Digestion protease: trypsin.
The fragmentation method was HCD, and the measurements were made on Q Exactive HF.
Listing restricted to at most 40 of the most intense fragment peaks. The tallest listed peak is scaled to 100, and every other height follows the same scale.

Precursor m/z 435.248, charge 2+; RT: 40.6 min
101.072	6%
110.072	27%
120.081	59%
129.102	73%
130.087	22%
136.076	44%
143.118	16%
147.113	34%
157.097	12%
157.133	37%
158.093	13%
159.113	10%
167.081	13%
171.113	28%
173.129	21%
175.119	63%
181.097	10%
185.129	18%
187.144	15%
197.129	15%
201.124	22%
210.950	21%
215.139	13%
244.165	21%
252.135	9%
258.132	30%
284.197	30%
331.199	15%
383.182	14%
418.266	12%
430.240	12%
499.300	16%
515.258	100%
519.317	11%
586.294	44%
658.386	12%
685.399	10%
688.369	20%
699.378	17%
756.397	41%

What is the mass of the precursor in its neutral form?
Neutral mass: 868.481 Da; formula: (m/z − 1.00728) × 2.

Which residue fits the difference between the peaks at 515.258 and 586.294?
Taking the difference yields 71.036, in agreement with alanine (A), residue mass 71.037.

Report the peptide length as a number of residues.
Number of residues: 8.

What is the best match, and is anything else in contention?
LGLAPQDR
Assignment confidence: very likely

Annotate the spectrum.
| m/z | ion |
|---|---|
| 101.072 | imm Q |
| 143.118 | a(2) |
| 158.093 | y(1)-NH3 |
| 171.113 | b(2) |
| 175.119 | y(1) |
| 258.132 | y(4)²⁺ |
| 284.197 | b(3) |
| 515.258 | y(4) |
| 586.294 | y(5) |
| 699.378 | y(6) |
| 756.397 | y(7) |